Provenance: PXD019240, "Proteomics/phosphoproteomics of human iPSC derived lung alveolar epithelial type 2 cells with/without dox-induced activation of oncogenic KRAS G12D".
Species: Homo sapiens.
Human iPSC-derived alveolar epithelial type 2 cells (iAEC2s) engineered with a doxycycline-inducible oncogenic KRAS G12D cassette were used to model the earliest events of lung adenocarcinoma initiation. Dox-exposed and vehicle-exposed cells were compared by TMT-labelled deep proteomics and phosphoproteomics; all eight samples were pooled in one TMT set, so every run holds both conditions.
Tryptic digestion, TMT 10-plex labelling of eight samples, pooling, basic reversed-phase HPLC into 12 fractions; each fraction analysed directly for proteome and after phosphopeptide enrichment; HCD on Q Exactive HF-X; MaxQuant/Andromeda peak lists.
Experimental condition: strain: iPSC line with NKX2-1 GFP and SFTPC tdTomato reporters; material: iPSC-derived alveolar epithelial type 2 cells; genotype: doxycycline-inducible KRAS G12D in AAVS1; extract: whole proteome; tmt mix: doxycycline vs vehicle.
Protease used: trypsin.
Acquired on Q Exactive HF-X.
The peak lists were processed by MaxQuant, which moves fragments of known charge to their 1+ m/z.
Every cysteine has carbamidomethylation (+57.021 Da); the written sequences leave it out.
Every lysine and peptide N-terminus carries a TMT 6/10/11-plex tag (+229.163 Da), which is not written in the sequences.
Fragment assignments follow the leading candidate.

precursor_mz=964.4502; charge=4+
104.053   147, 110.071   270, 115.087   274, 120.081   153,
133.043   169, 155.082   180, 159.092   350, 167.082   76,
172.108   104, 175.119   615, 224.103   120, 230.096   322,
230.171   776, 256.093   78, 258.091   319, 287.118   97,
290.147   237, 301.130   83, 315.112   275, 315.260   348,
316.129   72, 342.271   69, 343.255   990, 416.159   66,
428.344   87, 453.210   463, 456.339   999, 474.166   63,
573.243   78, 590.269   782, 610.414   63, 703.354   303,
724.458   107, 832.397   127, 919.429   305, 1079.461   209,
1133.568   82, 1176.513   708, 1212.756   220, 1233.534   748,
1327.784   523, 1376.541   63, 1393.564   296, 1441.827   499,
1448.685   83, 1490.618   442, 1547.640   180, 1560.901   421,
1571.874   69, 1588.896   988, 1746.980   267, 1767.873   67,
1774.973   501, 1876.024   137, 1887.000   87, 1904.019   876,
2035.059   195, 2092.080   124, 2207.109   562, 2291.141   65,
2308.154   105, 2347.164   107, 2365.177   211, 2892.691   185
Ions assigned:
m/z 456.339: b2
m/z 343.255: b1
m/z 1588.896: b10
m/z 1904.019: b12
m/z 590.269: y4
m/z 230.171: cleaved tag
m/z 1233.534: y10
m/z 1176.513: y9
m/z 175.119: y1
m/z 2207.109: b15
m/z 1327.784: b8
m/z 1774.973: b11
m/z 1441.827: b9
m/z 453.210: y3
m/z 1490.618: y12
m/z 1560.901: a10
m/z 159.092: imm(W)
m/z 315.260: a1
m/z 230.096: internal PC-CO
m/z 258.091: internal PC
m/z 919.429: y7
m/z 703.354: y5
m/z 1393.564: y11
m/z 315.112: internal GPC
m/z 110.071: imm(H)
m/z 1746.980: a11
m/z 290.147: y2
m/z 1212.756: b7
m/z 2365.177: b17
m/z 1079.461: y8
m/z 2035.059: b13
m/z 155.082: internal PG
m/z 1547.640: y13
m/z 133.043: imm(C(cam))
m/z 120.081: imm(F)
m/z 104.053: imm(M)
m/z 1876.024: a12
m/z 832.397: y6
m/z 2092.080: b14
m/z 2347.164: b17-H2O
m/z 724.458: b5
m/z 2308.154: b16
m/z 428.344: a2
m/z 1887.000: b12-NH3
m/z 301.130: internal HY
m/z 573.243: y4-NH3
m/z 316.129: internal WE
m/z 1571.874: b10-NH3
m/z 416.159: internal HYD
m/z 2291.141: b16-NH3
m/z 610.414: b4
m/z 474.166: internal PCSE
m/z 1376.541: y11-NH3
Proposed sequence: ILPGNMKDNFWEMGDTGPCGPCSEIHYDR, probability 99%
Modifications: only the fixed ones; Elemental formula: C161[13C]8H254N42[15N]2O51S4; Calculated mass: 3853.7727 Da; Mass error: -0.2 ppm; Backbone bonds with an ion: 26 of 28; Taxon: Homo sapiens; Residues the ladder does not order: P3-G4, M6-K7